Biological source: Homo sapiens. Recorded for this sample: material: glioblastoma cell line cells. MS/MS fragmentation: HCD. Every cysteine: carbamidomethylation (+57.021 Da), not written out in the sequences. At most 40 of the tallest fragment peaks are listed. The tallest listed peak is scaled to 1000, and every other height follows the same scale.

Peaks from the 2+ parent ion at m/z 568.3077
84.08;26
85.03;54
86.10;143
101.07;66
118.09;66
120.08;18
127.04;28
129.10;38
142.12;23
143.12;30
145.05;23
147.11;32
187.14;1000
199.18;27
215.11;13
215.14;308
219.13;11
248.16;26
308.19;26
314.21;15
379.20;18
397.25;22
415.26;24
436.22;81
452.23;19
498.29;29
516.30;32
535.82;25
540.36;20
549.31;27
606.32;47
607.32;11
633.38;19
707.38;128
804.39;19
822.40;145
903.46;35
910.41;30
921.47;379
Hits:
#1 TLVN[Deamidated]TGIGMTK [secure, 99%]
PTMs: deamidation on N4; Formula: C48H86N12O17S; Monoisotopic mass: 1134.5955 Da; Mass error: +4.7 ppm
Explained peaks: a2 187.14, y9 921.47, b2 215.14, y8 822.40, imm. L/I 86.10, y7 707.38, y4 436.22, y6 606.32, y1-H2O 129.10, y9-H2O 903.46, y1 147.11, y5 549.31, y2 248.16, imm. K-NH3 84.08, y8-H2O 804.39, y9-H2O++ 452.23, y3 379.20, b3 314.21